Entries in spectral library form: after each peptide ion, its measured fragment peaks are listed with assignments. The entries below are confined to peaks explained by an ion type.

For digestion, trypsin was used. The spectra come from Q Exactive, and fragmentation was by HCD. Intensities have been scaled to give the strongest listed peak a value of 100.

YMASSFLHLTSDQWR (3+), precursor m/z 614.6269
207.11  5 = int. SF-28; 215.14  4 = int. LT; 223.16  17 = int. LH-28; 235.11  4 = int. SF; 244.09  3 = int. DQ
251.15  23 = int. LH; 295.11  12 = b2; 304.13  7 = int. SSF-18; 322.14  8 = int. SSF; 331.12  3 = int. SDQ
344.17  6 = y2-17; 361.20  8 = y2; 364.23  3 = int. LHL; 398.22  5 = int. FLH; 471.25  4 = y3-18
472.23  3 = y3-17; 489.26  49 = y3; 512.75  4 = y8-18^2; 521.76  17 = y8^2; 578.30  5 = y9^2
587.26  3 = y4-17; 604.28  8 = y4; 643.32  10 = y10-17^2; 691.32  23 = y5; 738.86  4 = y12^2
774.36  7 = y6-18; 792.36  100 = y6; 887.44  6 = y7-18; 905.45  96 = y7; 1025.48  8 = y8-17
1042.51  61 = y8; 1155.59  14 = y9
Assignment confidence: 85%

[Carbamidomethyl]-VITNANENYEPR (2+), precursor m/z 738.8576
215.14  4 = int. IT; 216.10  6 = int. TN; 242.19  85 = a2; 244.09  3 = int. NE; 255.14  12 = y2-17
270.18  13 = b2; 272.17  64 = y2; 353.22  3 = b3-18; 371.23  8 = b3; 401.22  3 = y3
556.31  3 = b5; 564.28  6 = y4; 661.30  6 = y5-17; 678.32  17 = y5; 921.40  18 = y7
992.44  19 = y8; 1089.45  6 = y9-17; 1106.49  26 = y9; 1190.51  16 = y10-17; 1207.54  100 = y10
1303.59  4 = y11-17; 1320.61  13 = y11
Assignment confidence: 85%